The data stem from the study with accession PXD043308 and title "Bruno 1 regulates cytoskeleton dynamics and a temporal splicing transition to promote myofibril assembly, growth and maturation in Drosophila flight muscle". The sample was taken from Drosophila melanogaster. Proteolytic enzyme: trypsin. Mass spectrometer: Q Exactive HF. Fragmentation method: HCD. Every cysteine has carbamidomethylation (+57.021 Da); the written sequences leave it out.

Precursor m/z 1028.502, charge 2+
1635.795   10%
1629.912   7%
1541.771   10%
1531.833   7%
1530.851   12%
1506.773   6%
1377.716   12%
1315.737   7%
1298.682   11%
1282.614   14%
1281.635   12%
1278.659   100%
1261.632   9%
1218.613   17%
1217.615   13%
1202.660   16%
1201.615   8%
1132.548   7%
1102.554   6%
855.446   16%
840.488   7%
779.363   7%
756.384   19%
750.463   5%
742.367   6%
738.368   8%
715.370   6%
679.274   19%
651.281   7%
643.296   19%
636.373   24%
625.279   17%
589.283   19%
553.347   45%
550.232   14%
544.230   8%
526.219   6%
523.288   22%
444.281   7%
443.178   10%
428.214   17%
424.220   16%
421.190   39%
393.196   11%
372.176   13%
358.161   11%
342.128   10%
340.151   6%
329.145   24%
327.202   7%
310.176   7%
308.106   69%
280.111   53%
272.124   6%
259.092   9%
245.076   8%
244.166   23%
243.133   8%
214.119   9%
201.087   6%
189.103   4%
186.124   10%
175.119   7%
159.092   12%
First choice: CFIEEVPDETTVIVNYK
Assignment confidence: 99%
Modified residues: only the fixed ones | Theoretical neutral mass: 2054.9871 Da | Share of listed intensity explained: 56% | Bonds covered: 9 of 16 | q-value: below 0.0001 | Measured neutral mass: 2054.989 Da
Peak labels:
1635.795   10% [y14+]
1629.912   7% [?]
1541.771   10% [?]
1531.833   7% [?]
1530.851   12% [?]
1506.773   6% [y13+]
1377.716   12% [y12+]
1315.737   7% [?]
1298.682   11% [?]
1282.614   14% [?]
1281.635   12% [?]
1278.659   100% [y11+]
1261.632   9% [y11-NH3+]
1218.613   17% [?]
1217.615   13% [?]
1202.660   16% [?]
1201.615   8% [?]
1132.548   7% [?]
1102.554   6% [?]
855.446   16% [?]
840.488   7% [?]
779.363   7% [?]
756.384   19% [?]
750.463   5% [?]
742.367   6% [?]
738.368   8% [?]
715.370   6% [?]
679.274   19% [b5+]
651.281   7% [a5+]
643.296   19% [PDETTV internal]
636.373   24% [y5+]
625.279   17% [?]
589.283   19% [?]
553.347   45% [?]
550.232   14% [b4+]
544.230   8% [?]
526.219   6% [?]
523.288   22% [y4+]
444.281   7% [?]
443.178   10% [PDET internal]
428.214   17% [?]
424.220   16% [y3+]
421.190   39% [b3+]
393.196   11% [a3+]
372.176   13% [IEE internal]
358.161   11% [EEV internal]
342.128   10% [PDE internal]
340.151   6% [EEV-H2O internal]
329.145   24% [?]
327.202   7% [IVN internal]
310.176   7% [y2+]
308.106   69% [b2+]
280.111   53% [a2+]
272.124   6% [?]
259.092   9% [EE internal]
245.076   8% [DE internal]
244.166   23% [?]
243.133   8% [IE internal]
214.119   9% [VN internal]
201.087   6% [?]
189.103   4% [?]
186.124   10% [VN-CO internal]
175.119   7% [?]
159.092   12% [?]